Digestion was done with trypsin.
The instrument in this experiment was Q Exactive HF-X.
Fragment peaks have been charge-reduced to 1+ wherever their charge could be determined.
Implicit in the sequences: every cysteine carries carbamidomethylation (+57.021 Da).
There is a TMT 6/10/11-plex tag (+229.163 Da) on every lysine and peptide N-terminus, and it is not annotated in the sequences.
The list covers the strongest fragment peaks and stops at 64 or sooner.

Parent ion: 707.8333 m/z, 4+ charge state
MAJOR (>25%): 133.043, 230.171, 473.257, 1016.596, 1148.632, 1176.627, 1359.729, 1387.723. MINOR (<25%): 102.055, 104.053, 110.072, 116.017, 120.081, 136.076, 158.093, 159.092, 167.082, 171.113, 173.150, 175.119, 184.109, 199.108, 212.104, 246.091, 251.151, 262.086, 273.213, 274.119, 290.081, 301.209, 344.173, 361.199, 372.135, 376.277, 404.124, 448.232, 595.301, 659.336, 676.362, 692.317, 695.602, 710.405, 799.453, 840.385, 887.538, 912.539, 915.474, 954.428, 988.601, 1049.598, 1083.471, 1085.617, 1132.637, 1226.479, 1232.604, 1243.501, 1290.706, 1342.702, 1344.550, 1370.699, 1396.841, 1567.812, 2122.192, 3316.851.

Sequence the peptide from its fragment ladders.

Precursor (4+) at m/z 707.8333: neutral mass 2827.304 Da.

Reading the y ions from the C-terminus, with water plus a proton (19.018) as the start:
y1 175.119: +156.101 = R
y2 361.199: +186.080 = W
y3 448.232: +87.033 = S
y4 595.301: +147.069 = F
y6 840.385: +245.084 = maybe M + N; order not shown
y7 954.428: +114.043 = N
y8 1083.471: +129.043 = E
y9 1243.501: +160.030 = C(+57.02)
y10 1344.550: +101.049 = T
Interval from the last y ion to the full peptide (MH+): 1483.76 = unidentified residues

From the N-terminus, the b series, with one proton (1.007) as its origin:
b1 301.209: +300.202 = A with the terminal +229.16
b3 473.257: +172.048 = maybe D + G; order not shown
b4 659.336: +186.079 = W
b5 1016.596: +357.260 = K(+229.16)
b6 1176.627: +160.031 = C(+57.02)
b8 1387.723: +211.096 = maybe N + P; order not shown

Across the two ladders, b 1387.723 to the complement of y 1344.550: 97.05 = P

Combined: A[172.048]WKC[211.096]PTCEN[245.084]FSWR. These steps give only the mass of each gap.

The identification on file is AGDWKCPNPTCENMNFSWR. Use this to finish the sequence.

GD accounts for the 172.048 gap (calc. 172.048).
PN accounts for the 211.096 gap (calc. 211.096).
MN accounts for the 245.084 gap (calc. 245.083).
Whole peptide: calculated 2827.303 Da, measured 2827.304.

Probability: 99%
Fragment ions: b5 1016.596, b8 1387.723, b6 1176.627, cleaved tag 230.171, b3 473.257, a6 1148.632, a8 1359.729, immonium C(cam) 133.043, a5 988.601, y1 175.119, y9 1243.501, immonium W 159.092, y7 954.428, PN internal 212.104, PT-CO internal 171.113, y3 448.232, y4 595.301, y6 840.385, y8 1083.471, b1 301.209, immonium F 120.081, y2 361.199, y2-NH3 344.173, immonium M 104.053, CEN internal 404.124, CE internal 290.081, b10-H2O 1567.812, PN-CO internal 184.109, y9-NH3 1226.479, y1-NH3 158.093, SW internal 274.119, y5-NH3 692.317, b4 659.336, b8-NH3 1370.699, PT internal 199.108, NM internal 246.091, TC internal 262.086, y10 1344.550, a1 273.213, immonium E 102.055, CPN internal 372.135